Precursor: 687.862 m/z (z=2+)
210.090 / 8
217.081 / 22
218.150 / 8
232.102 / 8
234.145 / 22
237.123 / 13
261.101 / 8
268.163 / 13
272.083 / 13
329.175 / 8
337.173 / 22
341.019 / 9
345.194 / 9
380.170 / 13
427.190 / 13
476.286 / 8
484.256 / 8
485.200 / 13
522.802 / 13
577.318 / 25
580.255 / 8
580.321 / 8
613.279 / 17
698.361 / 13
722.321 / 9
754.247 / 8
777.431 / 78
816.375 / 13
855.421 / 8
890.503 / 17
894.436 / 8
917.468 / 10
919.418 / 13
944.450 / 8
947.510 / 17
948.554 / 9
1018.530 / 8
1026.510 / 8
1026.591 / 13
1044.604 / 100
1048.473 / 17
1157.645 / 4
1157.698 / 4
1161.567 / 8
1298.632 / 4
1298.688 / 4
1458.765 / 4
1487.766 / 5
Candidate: SENPGISITEISK (very high, 99%)
Mods: none
Monoisotopic mass: 1373.7038 Da
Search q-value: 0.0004
Peaks accounted for: 217.081: b2+, 234.145: y2+, 268.163: PGI internal, 485.200: b5+, 522.802: y10++, 577.318: y5+, 777.431: y7+, 890.503: y8+, 1026.591: y10-H2O+, 1044.604: y10+

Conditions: Organism: Oncorhynchus mykiss. Conditions of this sample: material: posterior intestinal mucosa; treatment: Yersinia ruckeri biotype 2 (A7959-11) bath exposure; time: 3 days post exposure; extract: FASP tryptic digest. Cleavage enzyme: trypsin. Note that the instrument was TripleTOF 5600.